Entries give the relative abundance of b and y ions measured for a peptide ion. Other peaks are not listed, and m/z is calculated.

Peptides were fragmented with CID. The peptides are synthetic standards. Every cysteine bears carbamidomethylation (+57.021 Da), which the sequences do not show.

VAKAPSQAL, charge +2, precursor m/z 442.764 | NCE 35
132.1019 51 y1+
171.1128 228 b2+
203.1390 173 y2+
277.6685 2 b6++
299.2078 126 b3+
331.1976 14 y3+
341.6978 162 b7++
357.7109 8 y7++
370.2449 192 b4+
377.2163 999 b8++
393.2294 13 y8++
418.2296 44 y4+
467.2976 41 b5+
515.2824 245 y5+
554.3297 53 b6+
586.3195 345 y6+
682.3882 343 b7+
714.4145 846 y7+
753.4254 268 b8+
785.4516 155 y8+

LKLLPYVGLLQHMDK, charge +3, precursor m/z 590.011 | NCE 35
178.1388 1 b3++
197.0938 13 y3++
242.1863 64 b2+
262.1397 15 y2+
283.2072 3 b5++
355.2704 41 b3+
386.1945 9 y6++
393.1802 18 y3+
414.2731 6 b7++
442.7366 25 y7++
442.7838 25 b8++
468.3544 46 b4+
471.2473 32 y8++
499.3259 15 b9++
520.7815 20 y9++
530.2391 49 y4+
602.3132 15 y10++
619.8972 10 b11++
650.8395 458 y11++
658.2977 47 y5+
688.4266 28 b12++
707.3816 183 y12++
728.4705 37 b6+
753.9469 32 b13++
763.9236 999 y13++
771.3818 119 y6+
811.4604 69 b14++
827.5389 49 b7+
827.9711 49 y14++
884.4658 31 y7+
884.5604 31 b8+
941.4873 43 y8+
997.6445 23 b9+
1040.5558 14 y9+
1110.7285 5 b10+
1203.6190 2 y10+
1238.7871 1 b11+
1300.6719 13 y11+
1413.7559 1 y12+

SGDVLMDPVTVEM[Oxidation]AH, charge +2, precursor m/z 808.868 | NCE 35
227.1139 2 y2+
260.0877 62 b3+
359.1561 86 b4+
374.1493 32 y3+
450.2182 7 y8++
472.2402 236 b5+
503.1919 145 y4+
507.7317 15 y9++
573.2519 14 y10++
602.2603 91 y5+
603.2807 290 b6+
629.7939 33 y11++
679.3282 49 y12++
703.3079 288 y6+
718.3076 421 b7+
736.8416 14 y13++
765.3524 11 y14++
802.3763 1 y7+
815.3604 3 b8+
899.4291 999 y8+
914.4288 225 b9+
1014.4561 841 y9+
1015.4765 407 b10+
1114.5449 130 b11+
1145.4966 698 y10+
1243.5875 37 b12+
1258.5806 292 y11+
1357.6490 6 y12+
1390.6229 15 b13+
1461.6600 28 b14+
1472.6760 1 y13+
1529.6974 1 y14+

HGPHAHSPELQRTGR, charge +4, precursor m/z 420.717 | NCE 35
167.0977 14 y3++
167.4170 14 b5+++
175.1190 14 y1+
195.0876 87 b2+
213.1033 3 b6+++
215.1033 150 b4++
232.1404 7 y2+
242.1140 6 b7+++
244.1488 5 y6+++
245.1482 8 y4++
250.6219 70 b5++
274.4649 44 b8+++
287.1630 4 y7+++
292.1404 24 b3+
309.1775 13 y5++
317.4791 9 b9+++
319.1513 192 b6++
319.5139 192 y8+++
333.1881 28 y3+
355.1738 10 b10+++
362.6673 156 b7++
365.7196 305 y6++
394.2109 374 y10+++
429.1993 110 b4+
430.2408 53 y7++
449.8937 32 b12+++
463.5762 106 y12+++
475.7150 137 b9++
478.7672 776 y8++
483.5762 71 b13+++
495.9272 133 y13+++
500.2365 213 b5+
502.5834 45 b14+++
514.9343 332 y14+++
522.2833 999 y9++
532.2570 28 b10++
590.8127 241 y10++
596.2863 5 b11++
617.3478 45 y5+
626.3312 88 y11++
637.2953 15 b6+
674.3369 1 b12++
694.8607 12 y12++
724.3274 10 b7+
730.4318 3 y6+
743.3871 1 y13++
753.3715 1 b14++
821.3801 1 b8+
956.5272 1 y8+
1043.5592 1 y9+

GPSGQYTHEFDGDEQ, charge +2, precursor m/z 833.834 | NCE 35
242.1135 8 b3+
276.1190 49 y2+
299.1350 9 b4+
391.1460 21 y3+
427.1936 42 b5+
448.1674 83 y4+
479.2067 6 b9++
488.6858 1 y8++
539.2096 5 y9++
552.7409 4 b10++
563.1943 110 y5+
590.2569 87 b6+
610.2543 63 b11++
620.7413 9 y10++
638.7651 19 b12++
684.7706 4 y11++
691.3046 57 b7+
696.2786 499 b13++
710.2628 144 y6+
713.2813 20 y12++
756.7973 14 y13++
760.7999 999 b14++
805.3237 31 y14++
828.3635 14 b8+
839.3054 8 y7+
957.4061 239 b9+
976.3643 164 y8+
1077.4120 178 y9+
1104.4745 445 b10+
1219.5015 516 b11+
1240.4753 145 y10+
1276.5229 111 b12+
1368.5338 14 y11+
1391.5498 373 b13+
1425.5553 50 y12+
1512.5874 35 y13+
1520.5924 269 b14+

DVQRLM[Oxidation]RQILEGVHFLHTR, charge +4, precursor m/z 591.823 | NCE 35
175.1190 33 y1+
176.1080 6 y4+++
207.1164 18 y3++
215.1026 23 b2+
225.1309 14 y5+++
250.1348 8 b4++
276.1666 53 y2+
337.1927 70 y5++
343.1612 20 b3+
348.5187 10 b8+++
380.1945 31 b6++
386.2134 21 b9+++
403.5560 13 y10+++
405.7221 160 y6++
413.2256 262 y3+
441.2507 43 y11+++
455.2563 48 y7++
458.2451 91 b7++
483.7670 148 y8++
483.9369 148 y12+++
499.2623 952 b4+
522.2744 79 b8++
526.3096 507 y4+
578.8164 168 b9++
604.8304 101 y10++
612.3464 48 b5+
613.6613 152 b15+++
622.6771 84 y15+++
635.3585 88 b10++
651.3560 129 b16+++
661.3724 105 y11++
673.3780 659 y5+
674.7108 388 y16+++
699.8798 313 b11++
717.3970 157 y17+++
725.4017 76 y12++
728.3904 223 b12++
750.4198 51 y18+++
759.3818 42 b6+
777.9247 999 b13++
803.4523 43 y13++
810.4370 111 y6+
846.4541 282 b14++
876.9700 14 y14++
909.5054 24 y7+
915.4829 23 b7+
919.9883 16 b15++
933.5120 6 y15++
966.5268 13 y8+
976.5304 35 b16++
1011.5626 4 y16++
1043.5415 4 b8+
1075.5918 3 y17++
1095.5695 8 y9+
1095.5836 8 b18++
1156.6255 1 b9+
1208.6534 4 y10+
1455.7737 1 b12+

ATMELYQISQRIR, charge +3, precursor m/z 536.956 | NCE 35
173.0921 39 b2+
175.1190 2 y1+
286.6850 9 y4++
288.2030 1 y2+
304.1326 6 b3+
330.2010 29 y5++
386.7430 38 y6++
433.1751 34 b4+
444.3041 9 y3+
450.7723 53 y7++
532.3040 136 y8++
546.2592 7 b5+
572.3627 3 y4+
588.8460 165 y9++
653.3673 361 y10++
659.3947 5 y5+
709.3225 11 b6+
718.8876 999 y11++
769.4114 47 y12++
837.3811 4 b7+
950.4652 4 b8+
1037.4972 2 b9+

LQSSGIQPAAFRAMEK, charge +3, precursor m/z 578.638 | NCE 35
242.1499 127 b2+
276.1554 2 y2+
329.1819 19 b3+
391.2049 2 y6++
407.1959 2 y3+
416.2140 3 b4+
462.2420 4 y8++
473.2354 6 b5+
478.2330 4 y4+
510.7684 20 y9++
574.7977 1 y10++
586.3195 2 b6+
631.3397 23 y11++
634.3341 2 y5+
659.8505 84 y12++
664.3595 7 b13++
703.3665 248 y13++
714.3781 4 b7+
729.8798 7 b14++
746.8824 999 y14++
781.4025 10 y6+
794.4011 25 b15++
810.9117 38 y15++
811.4308 38 b8+
852.4396 2 y7+
882.4680 1 b9+
923.4767 1 y8+
953.5051 1 b10+
1020.5295 6 y9+
1100.5735 1 b11+
1148.5881 1 y10+